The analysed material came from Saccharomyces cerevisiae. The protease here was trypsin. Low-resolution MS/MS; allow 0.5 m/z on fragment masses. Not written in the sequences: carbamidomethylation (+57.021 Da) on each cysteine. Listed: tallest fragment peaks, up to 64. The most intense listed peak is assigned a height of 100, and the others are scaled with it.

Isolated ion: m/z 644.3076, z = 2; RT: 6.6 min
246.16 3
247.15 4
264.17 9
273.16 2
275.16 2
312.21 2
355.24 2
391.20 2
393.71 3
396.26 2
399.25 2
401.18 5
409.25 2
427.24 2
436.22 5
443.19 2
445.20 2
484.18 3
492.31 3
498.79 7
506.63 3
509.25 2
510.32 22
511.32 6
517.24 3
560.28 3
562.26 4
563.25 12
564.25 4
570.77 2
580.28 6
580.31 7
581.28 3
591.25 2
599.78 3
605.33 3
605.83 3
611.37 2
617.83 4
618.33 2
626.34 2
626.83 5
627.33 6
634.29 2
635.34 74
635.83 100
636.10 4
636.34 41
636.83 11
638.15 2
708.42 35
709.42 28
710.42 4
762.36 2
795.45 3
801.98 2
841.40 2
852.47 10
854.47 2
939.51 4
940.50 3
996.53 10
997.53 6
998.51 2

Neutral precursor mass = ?
1286.601 Da, which is the difference m/z − 1.00728 multiplied by 2.

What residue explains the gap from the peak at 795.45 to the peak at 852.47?
The gap is 57.02, which matches glycine (G), residue mass 57.02.

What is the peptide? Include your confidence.
QYGSGSPTPTHR
P(correct): 99%

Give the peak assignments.
264.17 [a2], 275.16 [b2-NH3], 312.21 [y2], 396.26 [y3-NH3], 436.22 [b4], 492.31 [y4-H2O], 498.79 [y10(2+)], 510.32 [y4], 511.32 [y4 isotope], 562.26 [b6-H2O], 563.25 [b6-NH3], 564.25 [b6-NH3 isotope], 580.31 [b6], 581.28 [b6 isotope], 611.37 [y5], 635.34 [prec-H2O(2+)], 708.42 [y6], 795.45 [y7], 852.47 [y8], 939.51 [y9], 940.50 [y9 isotope], 996.53 [y10], 997.53 [y10 isotope]

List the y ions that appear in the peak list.
y2, y4, y5, y6, y7, y8, y9 and y10.

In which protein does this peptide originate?
Uncharacterized vacuolar membrane protein YNL115C (YNL115C, P53925), residues 239 to 250.